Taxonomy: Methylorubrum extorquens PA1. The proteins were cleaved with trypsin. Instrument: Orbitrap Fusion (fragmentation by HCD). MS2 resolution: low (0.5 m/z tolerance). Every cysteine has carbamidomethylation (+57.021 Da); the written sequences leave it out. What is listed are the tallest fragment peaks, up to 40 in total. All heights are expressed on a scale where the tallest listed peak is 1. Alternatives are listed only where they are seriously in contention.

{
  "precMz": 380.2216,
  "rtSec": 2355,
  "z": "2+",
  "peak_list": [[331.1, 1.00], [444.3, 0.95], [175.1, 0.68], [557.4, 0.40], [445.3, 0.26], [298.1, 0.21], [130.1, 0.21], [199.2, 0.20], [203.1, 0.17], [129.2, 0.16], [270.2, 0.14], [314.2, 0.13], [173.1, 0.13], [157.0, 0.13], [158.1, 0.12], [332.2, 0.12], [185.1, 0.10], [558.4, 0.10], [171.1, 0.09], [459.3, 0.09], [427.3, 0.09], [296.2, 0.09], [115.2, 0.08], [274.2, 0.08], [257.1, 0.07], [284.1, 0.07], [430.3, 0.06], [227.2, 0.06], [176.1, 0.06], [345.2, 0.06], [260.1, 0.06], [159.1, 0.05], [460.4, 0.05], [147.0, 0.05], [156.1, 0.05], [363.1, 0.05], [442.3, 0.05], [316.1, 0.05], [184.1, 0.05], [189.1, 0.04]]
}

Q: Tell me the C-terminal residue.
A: Arginine, written R.

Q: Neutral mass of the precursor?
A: The expression (m/z − 1.00728) × 2 evaluates to 758.429 Da.

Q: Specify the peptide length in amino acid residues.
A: The peptide has 7 residues.

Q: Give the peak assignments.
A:
175.1,y1+
274.2,y2+
331.1,y3+
444.3,y4+
557.4,y5+
203.1,b2+
316.1,b3+
257.1,y2-NH3+
427.3,y4-NH3+
185.1,b2-H2O+
298.1,b3-H2O+
445.3,y4+ iso1
558.4,y5+ iso1

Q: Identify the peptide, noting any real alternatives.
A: DSLIGVR
Match probability: 99%
Also possible: -

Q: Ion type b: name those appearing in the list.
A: b2 and b3.

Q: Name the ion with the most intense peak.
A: The peak at m/z 331.1 belongs to y3+, i.e. the last 3 residues (GVR), charge 1+.

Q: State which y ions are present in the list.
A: y1, y2, y3, y4 and y5.

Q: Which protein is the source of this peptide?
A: Glycolate oxidase subunit GlcE (glcE, A0AAX3WJ12), residues 127 to 133; the same sequence is also encoded elsewhere (other genes: 1).